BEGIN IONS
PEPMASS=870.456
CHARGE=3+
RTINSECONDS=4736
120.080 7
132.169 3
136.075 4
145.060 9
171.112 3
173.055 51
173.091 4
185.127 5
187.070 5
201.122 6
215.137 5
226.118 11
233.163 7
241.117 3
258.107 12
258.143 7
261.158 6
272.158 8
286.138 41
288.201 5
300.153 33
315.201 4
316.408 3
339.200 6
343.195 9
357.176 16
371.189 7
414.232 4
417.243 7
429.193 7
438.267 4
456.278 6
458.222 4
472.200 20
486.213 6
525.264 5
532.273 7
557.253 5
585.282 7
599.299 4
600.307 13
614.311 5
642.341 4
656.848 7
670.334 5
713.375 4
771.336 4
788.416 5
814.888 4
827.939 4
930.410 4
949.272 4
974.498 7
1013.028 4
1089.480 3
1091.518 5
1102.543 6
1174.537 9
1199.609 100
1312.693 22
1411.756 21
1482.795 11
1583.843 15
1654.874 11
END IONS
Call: (carb)-EIADLGEALATAVIPQWQKDELR (prob. 99%)
Modifications: carbamylation on the N-terminus
Formula: C115H185N31O38
Intensity explained: 79%
Cleavages seen: 18 of 22
Organism: Homo sapiens
Precursor neutral mass: 2608.346 Da
Residues the ladder does not order: G6-E7, A8-L9, Q18-K19, L22-R23
Assigned peaks:
m/z 145.060: a1
m/z 171.112: internal-LG
m/z 173.055: b1
m/z 173.091: internal-AT
m/z 185.127: internal-IA
m/z 187.070: internal-AD
m/z 226.118: internal-PQ
m/z 258.107: internal-GEA
m/z 258.143: a2
m/z 272.158: internal-TAV
m/z 286.138: b2
m/z 288.201: y2
m/z 300.153: internal-IAD
m/z 339.200: internal-IPQ
m/z 343.195: internal-ATAV
m/z 357.176: b3
m/z 371.189: internal-LGEA
m/z 417.243: y3
m/z 438.267: internal-VIPQ
m/z 472.200: b4
m/z 532.273: y4
m/z 585.282: b5
m/z 600.307: y9^2
m/z 656.848: y10^2
m/z 771.336: b7
m/z 788.416: y6
m/z 827.939: y14^2
m/z 974.498: y7
m/z 1013.028: y18^2
m/z 1102.543: y8
m/z 1199.609: y9
m/z 1312.693: y10
m/z 1411.756: y11
m/z 1482.795: y12
m/z 1583.843: y13
m/z 1654.874: y14

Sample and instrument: Organism of origin: Homo sapiens. Digestion enzyme: trypsin. Fragmentation by HCD.